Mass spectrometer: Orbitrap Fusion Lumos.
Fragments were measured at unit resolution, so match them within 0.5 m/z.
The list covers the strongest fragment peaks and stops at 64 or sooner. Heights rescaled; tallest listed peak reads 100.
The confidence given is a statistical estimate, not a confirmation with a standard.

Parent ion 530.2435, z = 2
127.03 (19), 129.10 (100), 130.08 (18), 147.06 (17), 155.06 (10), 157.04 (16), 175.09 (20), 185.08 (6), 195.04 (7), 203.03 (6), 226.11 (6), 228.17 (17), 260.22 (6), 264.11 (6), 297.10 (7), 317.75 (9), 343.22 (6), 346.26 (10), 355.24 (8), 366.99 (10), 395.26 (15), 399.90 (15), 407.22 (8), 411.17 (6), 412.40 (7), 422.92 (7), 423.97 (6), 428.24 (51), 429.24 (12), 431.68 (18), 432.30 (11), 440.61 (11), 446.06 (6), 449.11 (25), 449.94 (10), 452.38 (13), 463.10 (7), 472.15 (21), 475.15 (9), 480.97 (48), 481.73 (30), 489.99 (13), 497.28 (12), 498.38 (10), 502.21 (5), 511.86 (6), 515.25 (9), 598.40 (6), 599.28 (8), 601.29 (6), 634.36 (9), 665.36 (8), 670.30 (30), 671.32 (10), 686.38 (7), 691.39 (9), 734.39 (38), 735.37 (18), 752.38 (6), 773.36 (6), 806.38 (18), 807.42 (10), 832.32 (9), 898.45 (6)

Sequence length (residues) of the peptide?
It has 8 residues.

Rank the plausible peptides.
VKS(ph)EEM(ox)IK
Reliability: secure
Alternative assignments: -

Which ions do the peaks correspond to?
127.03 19 unassigned
129.10 100 y1-H2O
130.08 18 unassigned
147.06 17 y1
155.06 10 unassigned
157.04 16 unassigned
175.09 20 unassigned
185.08 6 unassigned
195.04 7 unassigned
203.03 6 unassigned
226.11 6 unassigned
228.17 17 b2
260.22 6 y2
264.11 6 unassigned
297.10 7 b3-H3PO4
317.75 9 unassigned
343.22 6 unassigned
346.26 10 unassigned
355.24 8 unassigned
366.99 10 a3
395.26 15 b3
399.90 15 unassigned
407.22 8 y3
411.17 6 unassigned
412.40 7 unassigned
422.92 7 unassigned
423.97 6 unassigned
428.24 51 unassigned
429.24 12 unassigned
431.68 18 unassigned
432.30 11 unassigned
440.61 11 unassigned
446.06 6 unassigned
449.11 25 unassigned
449.94 10 unassigned
452.38 13 unassigned
463.10 7 unassigned
472.15 21 unassigned
475.15 9 unassigned
480.97 48 unassigned
481.73 30 unassigned
489.99 13 unassigned
497.28 12 unassigned
498.38 10 unassigned
502.21 5 unassigned
511.86 6 unassigned
515.25 9 unassigned
598.40 6 unassigned
599.28 8 unassigned
601.29 6 unassigned
634.36 9 unassigned
665.36 8 y5
670.30 30 unassigned
671.32 10 unassigned
686.38 7 unassigned
691.39 9 unassigned
734.39 38 y6-H3PO4
735.37 18 y6-H3PO4 isotope
752.38 6 unassigned
773.36 6 unassigned
806.38 18 unassigned
807.42 10 unassigned
832.32 9 y6
898.45 6 unassigned

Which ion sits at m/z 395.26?
mz=395.26; ion=b3; description=the first 3 residues (VKS), charge 1+

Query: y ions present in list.
y1, y2, y3, y5 and y6.